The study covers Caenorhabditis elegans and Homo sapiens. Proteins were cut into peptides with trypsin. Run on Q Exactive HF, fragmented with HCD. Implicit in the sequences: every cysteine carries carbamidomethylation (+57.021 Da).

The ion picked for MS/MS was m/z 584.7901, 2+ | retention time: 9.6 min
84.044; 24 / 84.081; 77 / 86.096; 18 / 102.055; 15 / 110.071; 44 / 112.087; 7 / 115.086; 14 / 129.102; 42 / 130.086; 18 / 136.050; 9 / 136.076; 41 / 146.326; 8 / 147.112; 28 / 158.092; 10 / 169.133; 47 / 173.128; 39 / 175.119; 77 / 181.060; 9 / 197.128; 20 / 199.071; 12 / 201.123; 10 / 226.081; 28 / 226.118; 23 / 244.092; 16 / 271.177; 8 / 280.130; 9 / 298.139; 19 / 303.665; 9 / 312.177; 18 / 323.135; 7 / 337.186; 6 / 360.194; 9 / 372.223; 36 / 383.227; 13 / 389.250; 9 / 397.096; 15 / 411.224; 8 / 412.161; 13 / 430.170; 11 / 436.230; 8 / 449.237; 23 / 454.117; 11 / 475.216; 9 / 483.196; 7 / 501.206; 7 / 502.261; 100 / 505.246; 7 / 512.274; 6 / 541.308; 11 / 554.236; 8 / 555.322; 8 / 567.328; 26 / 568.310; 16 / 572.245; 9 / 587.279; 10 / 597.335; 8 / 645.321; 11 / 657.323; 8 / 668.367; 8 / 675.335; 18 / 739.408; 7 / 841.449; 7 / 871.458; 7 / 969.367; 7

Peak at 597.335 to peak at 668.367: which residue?
The match is alanine (A): gap 71.032, residue mass 71.037.

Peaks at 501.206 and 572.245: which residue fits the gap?
It works out to 71.039, which fits alanine (A) (residue mass 71.037).

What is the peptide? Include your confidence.
EYHAAPQPQK
Probability correct: 99%

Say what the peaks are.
[(84.04, "imm(E-H2O)"), (84.08, "imm(K-NH3)"), (102.06, "a1"), (110.07, "imm(H)"), (129.10, "y1-H2O"), (130.09, "y1-NH3"), (136.08, "imm(Y)"), (147.11, "y1"), (372.22, "y3"), (412.16, "b3-H2O"), (430.17, "b3"), (483.20, "b4-H2O"), (501.21, "b4"), (554.24, "b5-H2O"), (572.25, "b5"), (597.34, "y5"), (668.37, "y6"), (739.41, "y7")]